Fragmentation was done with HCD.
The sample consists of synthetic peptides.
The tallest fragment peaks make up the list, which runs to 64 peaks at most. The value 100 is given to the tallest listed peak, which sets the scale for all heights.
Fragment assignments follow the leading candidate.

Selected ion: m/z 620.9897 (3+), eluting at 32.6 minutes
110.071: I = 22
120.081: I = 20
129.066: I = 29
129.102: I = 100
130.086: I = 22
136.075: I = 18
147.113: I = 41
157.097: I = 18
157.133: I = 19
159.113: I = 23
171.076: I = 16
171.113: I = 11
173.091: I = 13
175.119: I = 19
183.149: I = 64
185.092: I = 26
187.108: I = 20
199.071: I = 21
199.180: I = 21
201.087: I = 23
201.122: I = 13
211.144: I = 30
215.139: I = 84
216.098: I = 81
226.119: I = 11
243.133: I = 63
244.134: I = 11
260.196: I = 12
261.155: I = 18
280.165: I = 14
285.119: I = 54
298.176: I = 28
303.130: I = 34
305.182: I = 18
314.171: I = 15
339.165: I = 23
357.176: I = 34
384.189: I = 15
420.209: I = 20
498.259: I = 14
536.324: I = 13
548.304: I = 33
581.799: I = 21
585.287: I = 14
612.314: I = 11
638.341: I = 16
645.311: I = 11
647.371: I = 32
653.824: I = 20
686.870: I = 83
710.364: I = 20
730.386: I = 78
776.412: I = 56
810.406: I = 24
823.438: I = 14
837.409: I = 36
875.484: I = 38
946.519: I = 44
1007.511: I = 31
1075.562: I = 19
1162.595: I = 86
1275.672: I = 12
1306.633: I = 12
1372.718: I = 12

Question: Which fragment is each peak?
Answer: 147.11: y1; 305.18: y3; 420.21: y4; 548.30: y5; 647.37: y6; 776.41: y7; 875.48: y8; 946.52: y9; 1075.56: y10; 1162.60: y11; 581.80: y11 2+; 1275.67: y12; 638.34: y12 2+; 686.87: y13 2+; 730.39: y14 2+; 823.44: y16 2+; 216.10: b2; 303.13: b3; 129.10: y1-H2O; 130.09: y1-NH3; 201.12: y2-NH3; 199.07: b2-NH3; 285.12: b3-H2O; 384.19: b4-H2O; 157.10: internal SP-CO; 159.11: internal SV-CO; 171.11: internal AV; 173.09: internal EA-CO; 183.15: internal PI-CO; 185.09: internal SP; 187.11: internal SV; 201.09: internal EA; 211.14: internal PI; 280.17: internal SPI-H2O; 298.18: internal SPI; 498.26: internal PISEA

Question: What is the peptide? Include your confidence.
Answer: {"TNSVSPISEAVEVKDSAK": "99%"}

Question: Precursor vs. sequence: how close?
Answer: The m/z calculates to 620.9898, so the error is -0.2 ppm.

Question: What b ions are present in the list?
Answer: b2 and b3.

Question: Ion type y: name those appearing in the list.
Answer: y1, y3, y4, y5, y6, y7, y8, y9, y10, y11, y12, y13, y14 and y16.

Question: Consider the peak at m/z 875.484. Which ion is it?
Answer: You are looking at y8 at m/z 875.484, which corresponds to the last 8 residues (VEVKDSAK), charge 1+.